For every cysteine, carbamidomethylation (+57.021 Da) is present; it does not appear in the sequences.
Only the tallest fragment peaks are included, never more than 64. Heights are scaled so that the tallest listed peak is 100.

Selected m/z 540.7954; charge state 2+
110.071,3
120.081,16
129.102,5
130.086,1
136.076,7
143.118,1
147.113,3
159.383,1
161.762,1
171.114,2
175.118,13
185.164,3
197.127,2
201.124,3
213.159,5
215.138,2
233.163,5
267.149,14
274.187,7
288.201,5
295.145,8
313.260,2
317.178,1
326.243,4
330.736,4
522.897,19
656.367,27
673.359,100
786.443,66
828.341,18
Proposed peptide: FFLGGPSSLR (strong)
Explained intensity: 64%
Bonds covered: 4 of 9
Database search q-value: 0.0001
Measured neutral mass: 1079.576 Da
Assigned peaks: 175.118 y1+; 288.201 y2+; 673.359 y7+; 786.443 y8+; 295.145 b2+; 267.149 a2+; 201.124 internal-SL; 120.081 immonium F

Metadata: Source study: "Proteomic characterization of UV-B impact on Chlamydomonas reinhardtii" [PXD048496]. The sample was obtained from Chlamydomonas reinhardtii. Recorded for this sample: material: cells, membrane-enriched pellet; treatment: control (UV-B blocked); time: 16 h; medium: High Salt Medium. Digested with trypsin. Source instrument: Q Exactive HF.